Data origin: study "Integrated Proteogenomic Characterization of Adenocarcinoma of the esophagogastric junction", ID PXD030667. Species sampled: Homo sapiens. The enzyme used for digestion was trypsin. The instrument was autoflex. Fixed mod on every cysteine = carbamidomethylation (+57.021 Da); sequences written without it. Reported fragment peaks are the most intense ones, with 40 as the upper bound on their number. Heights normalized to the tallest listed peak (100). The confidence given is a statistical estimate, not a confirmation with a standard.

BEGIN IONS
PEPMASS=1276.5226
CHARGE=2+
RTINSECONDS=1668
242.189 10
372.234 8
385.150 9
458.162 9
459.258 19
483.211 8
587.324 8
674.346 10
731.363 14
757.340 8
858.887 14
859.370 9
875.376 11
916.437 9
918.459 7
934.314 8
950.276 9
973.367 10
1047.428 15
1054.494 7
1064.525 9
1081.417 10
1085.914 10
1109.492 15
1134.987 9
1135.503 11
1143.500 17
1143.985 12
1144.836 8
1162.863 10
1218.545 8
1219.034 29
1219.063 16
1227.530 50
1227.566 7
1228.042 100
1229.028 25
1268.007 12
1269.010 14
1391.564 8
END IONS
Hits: {"APS[+79.9663]EEELHGDQTDFGQGSQSPQK": "90%"}
Backbone bonds with an ion: 7 of 22 | Species: Homo sapiens
Ions assigned:
ion	m/z
p-H3PO4(2+) isotope	1228.042
p-H3PO4(2+)	1227.530
y4	459.258
y21-H3PO4(2+)	1143.500
b19(2+)	1047.428
y7	731.363
y16(2+)	858.887
p-NH3(2+)	1268.007
b8-H3PO4	875.376
b8	973.367
y6	674.346
y9	916.437
y5	587.324
b13-H3PO4	1391.564